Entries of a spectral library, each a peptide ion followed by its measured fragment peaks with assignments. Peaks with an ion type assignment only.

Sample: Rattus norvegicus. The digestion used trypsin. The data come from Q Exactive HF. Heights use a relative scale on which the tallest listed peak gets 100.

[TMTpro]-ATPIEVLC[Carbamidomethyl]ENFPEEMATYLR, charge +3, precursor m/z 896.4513
120.08/7 <F immonium>
136.08/3 <Y immonium>
175.12/8 <y1>
199.11/3 <TP internal>
227.10/4 <PE internal>
244.09/2 <EN internal>
262.09/2 <C[Carbamidomethyl]E-CO internal>
274.12/4 <LC[Carbamidomethyl] internal>
288.20/3 <y2>
290.08/6 <C[Carbamidomethyl]E internal>
340.19/5 <PIE internal>
348.26/2 <a1>
356.15/6 <PEE internal>
376.25/7 <b1>
404.12/7 <C[Carbamidomethyl]EN internal>
451.27/4 <y3>
477.30/27 <b2>
546.36/3 <a3>
551.19/2 <C[Carbamidomethyl]ENF internal>
552.31/5 <y4>
556.34/6 <b3-H2O>
574.35/7 <b3>
623.35/7 <y5>
659.44/5 <a4>
687.44/28 <b4>
754.39/11 <y6>
788.48/5 <a5>
798.47/2 <b5-H2O>
816.48/97 <b5>
865.42/2 <y7-H2O>
883.43/13 <y7>
887.55/4 <a6>
915.55/40 <b6>
994.47/2 <y8-H2O>
1012.48/10 <y8>
1028.63/25 <b7>
1091.51/6 <y9-H2O>
1109.53/100 <y9>
1188.66/3 <b8>
1256.60/17 <y10>
1317.71/2 <b9>
1353.61/3 <y11-NH3>
1370.64/15 <y11>
1431.75/3 <b10>
1482.66/4 <y12-NH3>
1499.68/9 <y12>
1578.82/10 <b11>
1642.69/5 <y13-NH3>
1659.71/11 <y13>
1772.80/3 <y14>
ID confidence: very strong, 99%

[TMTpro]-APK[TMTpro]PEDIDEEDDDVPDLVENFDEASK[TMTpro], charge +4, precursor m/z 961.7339
120.08/7 <F immonium>
185.09/4 <PD-CO internal>
213.09/20 <PD internal>
226.08/2 <EN-H2O internal>
229.12/2 <DI internal>
234.12/2 <NF-CO internal>
244.09/2 <EN internal>
245.08/2 <ED internal>
262.12/2 <NF internal>
263.10/2 <FD internal>
305.21/7 <cleaved tag>
326.17/15 <PDL internal>
348.26/4 <a1>
376.25/15 <b1>
425.24/3 <VPDL internal>
451.32/16 <y1>
530.36/3 <PK[TMTpro] internal>
538.35/25 <y2>
554.28/2 <PDLVE internal>
609.39/16 <y3>
720.42/4 <y4-H2O>
853.46/16 <y5>
871.49/2 <PK[TMTpro]PED internal>
877.61/2 <a3>
905.61/21 <b3>
1000.53/5 <y6>
1114.57/5 <y7>
1131.70/4 <b5>
1243.61/4 <y8>
1246.73/20 <b6>
1359.81/11 <b7>
1474.84/29 <b8>
1603.88/14 <b9>
1732.93/9 <b10>
1847.95/9 <b11>
1962.98/11 <b12>
2059.99/9 <b13-H2O>
2078.01/100 <b13>
2149.08/7 <a14>
2160.06/4 <b14-NH3>
2177.07/29 <b14>
2371.14/2 <b16-H2O>
2389.15/12 <b16>
ID confidence: very strong, 99%

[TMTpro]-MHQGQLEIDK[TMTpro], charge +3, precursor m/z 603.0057
110.07/18 <H immonium>
305.21/6 <cleaved tag>
436.25/10 <b1>
451.32/18 <y1>
545.32/6 <a2>
566.35/16 <y2>
573.31/18 <b2>
673.38/3 <a3>
679.43/12 <y3>
701.37/13 <b3>
758.39/18 <b4>
790.47/3 <y4-H2O>
808.47/10 <y4>
858.46/12 <a5>
869.43/3 <b5-NH3>
886.45/24 <b5>
921.56/5 <y5>
971.54/4 <a6>
999.54/6 <b6>
1111.55/3 <b7-NH3>
1128.58/6 <b7>
1807.00/100 <prec>
ID confidence: very strong, 99%

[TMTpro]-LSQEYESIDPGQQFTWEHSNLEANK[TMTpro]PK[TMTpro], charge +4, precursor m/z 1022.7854
110.07/5 <H immonium>
136.08/20 <Y immonium>
283.14/9 <PGQ internal>
293.11/4 <EY internal>
305.21/6 <cleaved tag>
411.20/9 <PGQQ internal>
418.30/14 <b1>
451.32/6 <y1>
505.33/6 <b2>
548.37/44 <y2>
633.39/13 <b3>
762.43/53 <b4>
925.49/26 <b5>
980.67/5 <y3>
1054.54/33 <b6>
1094.72/6 <y4>
1123.56/18 <b7-H2O>
1141.57/27 <b7>
1165.75/18 <y5>
1236.64/15 <b8-H2O>
1254.65/16 <b8>
1294.80/12 <y6>
1369.68/100 <b9>
1407.88/8 <y7>
1608.96/31 <y9>
1746.01/44 <y10>
1779.87/4 <b13>
1857.04/7 <y11-H2O>
2144.16/5 <y13-H2O>
2291.23/6 <y14-H2O>
2419.29/18 <y15-H2O>
2547.34/6 <y16-H2O>
2701.42/40 <y18-H2O>
2816.45/9 <y19-H2O>
ID confidence: very strong, 99%